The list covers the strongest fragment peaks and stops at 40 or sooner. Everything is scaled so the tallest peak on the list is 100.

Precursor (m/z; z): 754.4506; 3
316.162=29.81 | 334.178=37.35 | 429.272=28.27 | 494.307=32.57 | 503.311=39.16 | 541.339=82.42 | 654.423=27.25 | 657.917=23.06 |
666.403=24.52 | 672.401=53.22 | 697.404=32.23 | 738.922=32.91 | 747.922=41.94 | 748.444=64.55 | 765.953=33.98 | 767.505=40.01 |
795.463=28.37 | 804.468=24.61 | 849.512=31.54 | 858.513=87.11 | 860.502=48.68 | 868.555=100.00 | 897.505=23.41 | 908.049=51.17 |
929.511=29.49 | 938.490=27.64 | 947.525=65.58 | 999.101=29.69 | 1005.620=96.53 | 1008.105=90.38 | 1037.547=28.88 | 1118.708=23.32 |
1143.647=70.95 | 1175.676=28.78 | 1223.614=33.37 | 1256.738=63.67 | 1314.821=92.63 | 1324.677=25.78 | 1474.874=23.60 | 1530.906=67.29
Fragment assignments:
mz,ion
868.555,y8
1005.620,y9
1314.821,y12
1008.105,y18++
858.513,y15++
541.339,y5
1143.647,b10
1530.906,y14
947.525,b8
748.444,precursor-H2O+++
1256.738,b11
908.049,y16++
747.922,b13++
767.505,y7
503.311,y9++
334.178,b3
765.953,y14++
738.922,b13-H2O++
494.307,y9-H2O++
697.404,b12++
849.512,y15-H2O++
999.101,y18-H2O++
929.511,b8-H2O
795.463,b14-H2O++
654.423,y6
804.468,b14++
1118.708,y10
657.917,y12++
Peptide matches:
* FVSLVK(cam)SEPVIHTLLPLSPK (90%)
Formula: C107H177N25O28
Calculated mass: 2260.3195 Da
Explained intensity: 79%
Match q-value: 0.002
Precursor neutral mass: 2260.330 Da
Stretches of unproven order: F1-V2, S7-E8, P9-V10, P16-K20

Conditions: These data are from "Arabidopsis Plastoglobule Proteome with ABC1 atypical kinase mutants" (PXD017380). Species of origin: Arabidopsis thaliana. Sample conditions: strain: Col-0; time: 2.5 weeks growth; medium: soil, 16 hour photoperiod. Digested with trypsin. Analysis was carried out on Q Exactive.